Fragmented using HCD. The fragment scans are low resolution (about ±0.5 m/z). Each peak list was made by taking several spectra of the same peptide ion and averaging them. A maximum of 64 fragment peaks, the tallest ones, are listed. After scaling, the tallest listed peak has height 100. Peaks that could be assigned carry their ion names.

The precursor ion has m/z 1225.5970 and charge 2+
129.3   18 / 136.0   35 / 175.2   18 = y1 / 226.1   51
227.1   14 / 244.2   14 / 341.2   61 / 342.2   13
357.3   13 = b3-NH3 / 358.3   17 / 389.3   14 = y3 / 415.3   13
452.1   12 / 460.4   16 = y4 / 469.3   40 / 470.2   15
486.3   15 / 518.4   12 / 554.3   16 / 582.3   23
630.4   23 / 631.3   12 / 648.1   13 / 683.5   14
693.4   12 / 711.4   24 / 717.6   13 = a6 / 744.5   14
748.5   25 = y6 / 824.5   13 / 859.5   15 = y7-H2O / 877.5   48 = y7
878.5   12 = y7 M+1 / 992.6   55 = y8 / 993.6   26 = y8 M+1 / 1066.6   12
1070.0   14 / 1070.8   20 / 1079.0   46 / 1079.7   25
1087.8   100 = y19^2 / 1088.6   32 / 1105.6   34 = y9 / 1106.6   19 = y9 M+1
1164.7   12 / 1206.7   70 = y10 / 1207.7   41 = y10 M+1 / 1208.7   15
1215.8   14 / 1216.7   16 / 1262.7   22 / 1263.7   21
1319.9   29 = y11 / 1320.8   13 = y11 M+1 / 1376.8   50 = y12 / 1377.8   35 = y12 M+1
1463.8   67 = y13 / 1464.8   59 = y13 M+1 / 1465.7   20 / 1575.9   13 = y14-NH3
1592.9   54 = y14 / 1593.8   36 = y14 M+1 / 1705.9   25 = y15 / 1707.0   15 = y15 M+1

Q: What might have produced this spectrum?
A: LYPQDQLESGLTIDEC[Carbamidomethyl]QATLR
Assignment confidence: 99%

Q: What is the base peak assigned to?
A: Peak m/z 1087.8 -> y19^2: the last 19 residues (PQDQLESGLTIDECQATLR), charge 2+.

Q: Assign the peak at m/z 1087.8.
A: For m/z 1087.8, the assignment is y19^2: the last 19 residues (PQDQLESGLTIDECQATLR), charge 2+.

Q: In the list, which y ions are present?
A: y1, y3, y4, y6, y7, y8, y9, y10, y11, y12, y13, y14, y15 and y19.